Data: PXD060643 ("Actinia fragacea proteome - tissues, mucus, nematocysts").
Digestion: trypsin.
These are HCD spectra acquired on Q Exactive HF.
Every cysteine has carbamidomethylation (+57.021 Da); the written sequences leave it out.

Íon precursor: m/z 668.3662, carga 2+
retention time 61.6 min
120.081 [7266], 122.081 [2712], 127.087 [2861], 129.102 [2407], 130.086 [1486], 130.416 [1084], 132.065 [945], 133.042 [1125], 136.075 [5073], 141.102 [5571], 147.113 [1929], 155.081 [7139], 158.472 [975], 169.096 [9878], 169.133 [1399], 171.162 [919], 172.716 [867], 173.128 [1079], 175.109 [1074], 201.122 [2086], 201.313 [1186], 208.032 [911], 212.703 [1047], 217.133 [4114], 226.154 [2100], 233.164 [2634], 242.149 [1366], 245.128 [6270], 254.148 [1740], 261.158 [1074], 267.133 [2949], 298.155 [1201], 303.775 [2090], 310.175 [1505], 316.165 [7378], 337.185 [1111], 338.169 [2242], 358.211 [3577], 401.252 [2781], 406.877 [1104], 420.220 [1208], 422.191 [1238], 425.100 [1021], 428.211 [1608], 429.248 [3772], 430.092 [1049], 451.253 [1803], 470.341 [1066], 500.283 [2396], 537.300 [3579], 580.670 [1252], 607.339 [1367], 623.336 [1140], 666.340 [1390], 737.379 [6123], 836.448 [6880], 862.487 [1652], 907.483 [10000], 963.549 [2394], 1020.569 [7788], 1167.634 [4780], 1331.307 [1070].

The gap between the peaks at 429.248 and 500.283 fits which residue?
The peaks are 71.035 apart, matching alanine (A) with residue mass 71.037.

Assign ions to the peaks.
120.081: imm(F)
129.102: y1-H2O
130.086: y1-NH3
136.075: imm(Y)
141.102: a2
147.113: y1
169.096: b2
217.133: internal-PF-CO
233.164: internal-FL-CO
242.149: internal-AVA
245.128: internal-PF
261.158: internal-FL
298.155: b3-H2O
310.175: y2
316.165: b3
358.211: internal-PFL
401.252: a4
428.211: internal-AENL
429.248: b4
500.283: b5
537.300: y4
666.340: y5
737.379: y6
836.448: y7
907.483: y8
1020.569: y9
1167.634: y10

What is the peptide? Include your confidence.
APFLAVAENLYK (near certain, 99%)

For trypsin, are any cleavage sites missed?
Zero.